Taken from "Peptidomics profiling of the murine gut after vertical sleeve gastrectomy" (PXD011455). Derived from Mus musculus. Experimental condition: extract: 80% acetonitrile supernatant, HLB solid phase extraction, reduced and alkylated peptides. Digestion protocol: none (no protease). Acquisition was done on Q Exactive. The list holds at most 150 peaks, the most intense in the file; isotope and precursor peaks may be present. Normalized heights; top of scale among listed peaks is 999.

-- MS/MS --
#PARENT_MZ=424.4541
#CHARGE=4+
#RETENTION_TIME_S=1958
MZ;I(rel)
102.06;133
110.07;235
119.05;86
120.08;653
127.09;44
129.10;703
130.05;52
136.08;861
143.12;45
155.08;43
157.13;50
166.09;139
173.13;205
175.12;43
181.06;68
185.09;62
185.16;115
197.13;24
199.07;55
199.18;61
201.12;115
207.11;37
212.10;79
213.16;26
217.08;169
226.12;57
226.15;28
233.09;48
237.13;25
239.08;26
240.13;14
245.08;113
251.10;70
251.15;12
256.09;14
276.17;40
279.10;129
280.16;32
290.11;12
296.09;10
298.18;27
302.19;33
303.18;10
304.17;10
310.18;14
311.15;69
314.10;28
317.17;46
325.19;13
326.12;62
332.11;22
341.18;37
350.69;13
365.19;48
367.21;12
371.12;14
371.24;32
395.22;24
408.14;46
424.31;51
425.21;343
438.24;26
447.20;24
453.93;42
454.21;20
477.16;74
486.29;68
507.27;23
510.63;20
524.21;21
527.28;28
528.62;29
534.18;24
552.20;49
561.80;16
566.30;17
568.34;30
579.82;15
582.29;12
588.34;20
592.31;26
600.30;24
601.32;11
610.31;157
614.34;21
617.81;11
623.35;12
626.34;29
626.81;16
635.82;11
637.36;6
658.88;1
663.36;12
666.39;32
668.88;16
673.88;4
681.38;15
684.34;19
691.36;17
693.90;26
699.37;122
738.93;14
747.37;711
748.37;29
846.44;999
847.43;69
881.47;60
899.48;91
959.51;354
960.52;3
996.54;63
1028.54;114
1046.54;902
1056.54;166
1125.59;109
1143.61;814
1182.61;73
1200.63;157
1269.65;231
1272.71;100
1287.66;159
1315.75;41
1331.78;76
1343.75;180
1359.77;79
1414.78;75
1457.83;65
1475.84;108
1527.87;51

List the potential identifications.
* YDESGPSIVHRKC[Carbamidomethyl]F (prob. 0.99)

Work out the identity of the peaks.
| m/z | ion |
|---|---|
| 102.06 | imm. E |
| 110.07 | imm. H |
| 120.08 | imm. F |
| 127.09 | int. GP-CO |
| 136.08 | imm. Y |
| 155.08 | int. GP |
| 166.09 | y1 |
| 173.13 | int. SI-CO |
| 185.09 | int. PS |
| 185.16 | int. IV-CO |
| 199.07 | int. ES-H2O |
| 201.12 | int. SI |
| 213.16 | int. IV |
| 217.08 | int. ES |
| 237.13 | int. VH |
| 245.08 | int. DE |
| 251.10 | a2 |
| 279.10 | b2 |
| 280.16 | int. PSI-H2O |
| 298.18 | int. PSI |
| 314.10 | int. DES-H2O |
| 326.12 | y2 |
| 332.11 | int. DES |
| 408.14 | b3 |
| 454.21 | y3 |
| 477.16 | b4-H2O |
| 534.18 | b5-H2O |
| 552.20 | b5 |
| 592.31 | y10-NH3++ |
| 610.31 | y4 |
| 635.82 | y11-NH3++ |
| 747.37 | y5 |
| 748.37 | y5 13C |
| 846.44 | y6 |
| 1028.54 | y8-H2O |
| 1125.59 | y9-H2O |
| 1143.61 | y9 |
| 1182.61 | y10-H2O |
| 1200.63 | y10 |
| 1269.65 | y11-H2O |
| 1287.66 | y11 |